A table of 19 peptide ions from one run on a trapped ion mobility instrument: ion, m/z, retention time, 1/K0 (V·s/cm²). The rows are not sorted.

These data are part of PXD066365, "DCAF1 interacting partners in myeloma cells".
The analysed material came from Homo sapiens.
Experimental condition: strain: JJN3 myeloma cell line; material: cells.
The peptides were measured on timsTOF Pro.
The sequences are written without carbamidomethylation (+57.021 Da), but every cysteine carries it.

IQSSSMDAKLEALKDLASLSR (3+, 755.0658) RT 91.5 min; 1/K0 = 0.992
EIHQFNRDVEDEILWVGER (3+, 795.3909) RT 90.7 min; 1/K0 = 0.911
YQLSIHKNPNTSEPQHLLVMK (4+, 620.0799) RT 62.3 min; 1/K0 = 0.897
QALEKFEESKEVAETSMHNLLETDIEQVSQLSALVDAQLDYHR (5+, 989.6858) RT 115.6 min; 1/K0 = 1.159
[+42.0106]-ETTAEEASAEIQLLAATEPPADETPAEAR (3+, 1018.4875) RT 105.6 min; 1/K0 = 1.100
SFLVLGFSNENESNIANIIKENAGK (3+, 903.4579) RT 103.7 min; 1/K0 = 1.091
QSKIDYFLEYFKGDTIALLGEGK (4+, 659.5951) RT 108.6 min; 1/K0 = 0.910
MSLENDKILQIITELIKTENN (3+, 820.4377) RT 114.8 min; 1/K0 = 0.933
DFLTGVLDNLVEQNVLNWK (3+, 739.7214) RT 112.9 min; 1/K0 = 1.021
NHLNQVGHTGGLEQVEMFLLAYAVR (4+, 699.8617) RT 108.9 min; 1/K0 = 0.967
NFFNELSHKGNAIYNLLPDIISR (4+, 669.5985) RT 107.6 min; 1/K0 = 0.920
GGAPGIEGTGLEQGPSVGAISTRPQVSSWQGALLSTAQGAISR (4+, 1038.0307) RT 102.0 min; 1/K0 = 1.210
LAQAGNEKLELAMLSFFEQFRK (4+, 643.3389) RT 108.7 min; 1/K0 = 0.906
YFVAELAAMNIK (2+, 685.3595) RT 94.8 min; 1/K0 = 0.953
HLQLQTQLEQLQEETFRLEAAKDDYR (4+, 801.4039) RT 95.4 min; 1/K0 = 0.997
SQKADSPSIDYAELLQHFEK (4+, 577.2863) RT 91.3 min; 1/K0 = 0.855
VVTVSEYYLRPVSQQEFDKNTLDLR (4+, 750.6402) RT 90.4 min; 1/K0 = 0.934
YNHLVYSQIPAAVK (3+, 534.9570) RT 63.0 min; 1/K0 = 0.851
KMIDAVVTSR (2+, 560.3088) RT 42.8 min; 1/K0 = 0.876